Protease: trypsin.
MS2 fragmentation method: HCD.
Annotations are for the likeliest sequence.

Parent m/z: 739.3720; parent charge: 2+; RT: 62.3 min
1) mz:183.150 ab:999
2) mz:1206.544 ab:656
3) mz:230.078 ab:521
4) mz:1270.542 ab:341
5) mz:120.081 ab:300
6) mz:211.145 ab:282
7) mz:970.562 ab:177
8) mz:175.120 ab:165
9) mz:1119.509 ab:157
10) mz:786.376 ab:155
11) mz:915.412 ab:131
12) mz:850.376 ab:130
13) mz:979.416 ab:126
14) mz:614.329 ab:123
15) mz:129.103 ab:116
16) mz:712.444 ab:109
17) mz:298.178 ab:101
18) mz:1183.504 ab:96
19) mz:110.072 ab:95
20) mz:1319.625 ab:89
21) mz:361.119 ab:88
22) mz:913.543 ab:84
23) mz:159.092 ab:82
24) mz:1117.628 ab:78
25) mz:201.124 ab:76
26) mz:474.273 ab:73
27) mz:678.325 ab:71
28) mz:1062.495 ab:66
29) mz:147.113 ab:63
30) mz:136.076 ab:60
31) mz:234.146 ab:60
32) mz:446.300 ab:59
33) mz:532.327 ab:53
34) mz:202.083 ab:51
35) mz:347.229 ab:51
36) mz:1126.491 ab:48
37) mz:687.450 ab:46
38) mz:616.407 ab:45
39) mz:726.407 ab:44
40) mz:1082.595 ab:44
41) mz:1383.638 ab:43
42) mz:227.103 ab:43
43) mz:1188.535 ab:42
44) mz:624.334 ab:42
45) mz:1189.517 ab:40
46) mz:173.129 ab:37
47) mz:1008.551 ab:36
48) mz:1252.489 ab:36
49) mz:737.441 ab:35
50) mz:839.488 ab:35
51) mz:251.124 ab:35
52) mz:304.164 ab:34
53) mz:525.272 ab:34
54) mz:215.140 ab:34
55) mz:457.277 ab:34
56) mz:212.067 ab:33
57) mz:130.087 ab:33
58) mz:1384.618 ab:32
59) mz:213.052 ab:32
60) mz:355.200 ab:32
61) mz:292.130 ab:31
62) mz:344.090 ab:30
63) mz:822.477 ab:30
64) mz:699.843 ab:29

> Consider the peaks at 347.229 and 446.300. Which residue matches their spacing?
Subtraction gives 99.071, which matches the residue mass of valine (V) (99.068).

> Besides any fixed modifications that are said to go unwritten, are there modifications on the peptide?
None.

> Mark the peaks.
b2 230.08, F immonium 120.08, y10 970.56, y1-H2O 129.10, b3 361.12, y9 913.54, y11 1117.63, y1 147.11, y2 234.15, y4 446.30, a2 202.08, y3 347.23, y7 687.45, y6 616.41, y9^2+ 457.28, b2-H2O 212.07, y1-NH3 130.09, b2-NH3 213.05, b3-NH3 344.09

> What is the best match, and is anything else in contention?
DNMFGPEAGLVLSK (confident)

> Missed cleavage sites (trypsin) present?
Missed sites: 0.

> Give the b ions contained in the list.
b2 and b3.

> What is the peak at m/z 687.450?
The m/z 687.450 peak is y7, meaning the last 7 residues (AGLVLSK), charge 1+.